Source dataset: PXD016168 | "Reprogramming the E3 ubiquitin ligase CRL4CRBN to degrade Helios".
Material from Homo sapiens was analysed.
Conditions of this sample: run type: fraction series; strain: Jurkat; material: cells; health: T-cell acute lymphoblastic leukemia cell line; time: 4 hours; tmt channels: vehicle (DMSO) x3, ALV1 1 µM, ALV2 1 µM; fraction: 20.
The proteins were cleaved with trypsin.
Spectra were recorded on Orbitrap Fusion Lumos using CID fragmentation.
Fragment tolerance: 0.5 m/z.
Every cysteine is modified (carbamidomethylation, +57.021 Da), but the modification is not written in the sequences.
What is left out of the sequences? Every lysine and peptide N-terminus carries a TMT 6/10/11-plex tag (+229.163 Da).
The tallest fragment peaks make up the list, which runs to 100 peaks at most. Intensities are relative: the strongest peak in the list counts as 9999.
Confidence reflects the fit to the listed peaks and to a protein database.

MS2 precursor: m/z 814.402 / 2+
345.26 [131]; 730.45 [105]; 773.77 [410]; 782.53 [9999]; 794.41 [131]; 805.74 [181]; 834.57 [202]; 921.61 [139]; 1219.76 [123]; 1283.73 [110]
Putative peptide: DM[+15.9949]SQSPTSNFIR - highly likely, 90%
Chemical formula: C65[13C]4H111N18[15N]O24S; Explained intensity: 6%; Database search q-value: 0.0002; Source protein: Dedicator of cytokinesis protein 10 (DOCK10, Q96BY6); Position in protein: 873-884; Protein's organism: Homo sapiens; Measured neutral mass: 1626.789 Da; Order not shown by the fragments: M2-Q4, P6-R12
Fragment matches: y7 (834.57) | y8 (921.61) | y11 (1283.73) | b1 (345.26) | b5 (794.41)